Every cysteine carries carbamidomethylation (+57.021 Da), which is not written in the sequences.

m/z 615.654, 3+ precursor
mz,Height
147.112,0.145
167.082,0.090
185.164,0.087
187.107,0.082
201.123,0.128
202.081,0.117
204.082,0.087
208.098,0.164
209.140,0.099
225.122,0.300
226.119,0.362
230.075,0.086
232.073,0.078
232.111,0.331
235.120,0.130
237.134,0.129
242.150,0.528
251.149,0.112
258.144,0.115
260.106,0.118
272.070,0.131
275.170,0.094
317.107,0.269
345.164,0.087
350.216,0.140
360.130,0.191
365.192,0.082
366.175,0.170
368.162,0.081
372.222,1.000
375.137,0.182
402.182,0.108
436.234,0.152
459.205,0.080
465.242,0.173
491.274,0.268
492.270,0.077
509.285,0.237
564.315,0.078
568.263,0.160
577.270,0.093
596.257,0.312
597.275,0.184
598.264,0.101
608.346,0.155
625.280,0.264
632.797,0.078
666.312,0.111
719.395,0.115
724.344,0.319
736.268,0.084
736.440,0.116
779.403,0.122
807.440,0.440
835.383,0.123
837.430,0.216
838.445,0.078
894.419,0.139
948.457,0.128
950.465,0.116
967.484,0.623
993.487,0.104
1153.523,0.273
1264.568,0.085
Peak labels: 147.11 = y1 +K, 275.17 = y2 +Q, 372.22 = y3 +P, 509.29 = y4 +H, 608.35 = y5 +V, 807.44 = y7 +AQ, 967.48 = y8 +C, 251.15 = b2 +LH, 350.22 = b3 +V, 779.40 = b7, 258.14 = y2-NH3, 491.27 = y4-H2O, 317.11 = internal SND, 360.13 = internal CAQ, 365.19 = internal QVH
Suggested sequence: LHVISNDVCAQVHPQK
Confidence in the match: very strong
Explained intensity: 35%
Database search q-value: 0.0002
Protein match: Prostate-specific antigen (KLK3, P07288)
Position in protein: 176-191
Taxon: Homo sapiens
Specificity: one end was not made by the enzyme
Residues the ladder does not order: L1-H2, I4-D7, A10-Q11

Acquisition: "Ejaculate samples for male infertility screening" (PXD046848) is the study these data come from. Derived from Homo sapiens. Recorded for this sample: material: seminal plasma; clinical group: healthy normozoospermic fertile. Digest: trypsin. Instrument of acquisition: Q Exactive HF.